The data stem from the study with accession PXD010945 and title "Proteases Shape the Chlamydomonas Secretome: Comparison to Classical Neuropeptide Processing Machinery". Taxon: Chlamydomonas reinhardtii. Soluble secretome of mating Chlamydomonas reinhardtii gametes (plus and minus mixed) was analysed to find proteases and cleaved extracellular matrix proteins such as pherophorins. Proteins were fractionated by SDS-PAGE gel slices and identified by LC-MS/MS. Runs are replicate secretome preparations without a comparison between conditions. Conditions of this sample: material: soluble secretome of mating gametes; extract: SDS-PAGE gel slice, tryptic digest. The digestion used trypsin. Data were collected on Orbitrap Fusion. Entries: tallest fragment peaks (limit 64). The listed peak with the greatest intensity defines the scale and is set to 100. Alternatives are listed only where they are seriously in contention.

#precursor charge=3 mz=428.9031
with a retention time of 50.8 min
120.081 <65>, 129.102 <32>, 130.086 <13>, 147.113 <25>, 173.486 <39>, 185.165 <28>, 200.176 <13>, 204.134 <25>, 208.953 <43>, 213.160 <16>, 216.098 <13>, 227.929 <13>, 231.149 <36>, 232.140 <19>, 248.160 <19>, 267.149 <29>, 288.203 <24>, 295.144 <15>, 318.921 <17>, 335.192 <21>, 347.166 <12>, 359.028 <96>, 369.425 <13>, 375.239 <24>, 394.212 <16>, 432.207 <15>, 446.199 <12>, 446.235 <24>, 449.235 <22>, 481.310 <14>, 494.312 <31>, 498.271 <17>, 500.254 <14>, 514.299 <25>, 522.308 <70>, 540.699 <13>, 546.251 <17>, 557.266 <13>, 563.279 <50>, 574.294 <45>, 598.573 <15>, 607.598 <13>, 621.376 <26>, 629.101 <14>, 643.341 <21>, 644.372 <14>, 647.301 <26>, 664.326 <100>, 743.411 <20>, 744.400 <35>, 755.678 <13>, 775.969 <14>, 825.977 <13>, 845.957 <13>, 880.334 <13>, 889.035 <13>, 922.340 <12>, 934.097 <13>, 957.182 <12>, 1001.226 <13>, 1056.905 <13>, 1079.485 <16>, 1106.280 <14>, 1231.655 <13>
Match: KVFFVTNNSTK (99%)
Modified residues: none
Elemental formula: C59H93N15O17
Calculated mass: 1283.6874 Da
Precursor mass error: +0.1 ppm
Bond coverage: 8 of 10
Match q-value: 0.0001
What each peak is:
147.113,y1
248.160,y2
335.192,y3
449.235,y4
563.279,y5
664.326,y6
375.239,b3
522.308,b4
621.376,b5
129.102,y1-H2O
130.086,y1-NH3
432.207,y4-NH3
546.251,y5-NH3
647.301,y6-NH3
200.176,a2
494.312,a4
394.212,internal VFF
120.081,F immonium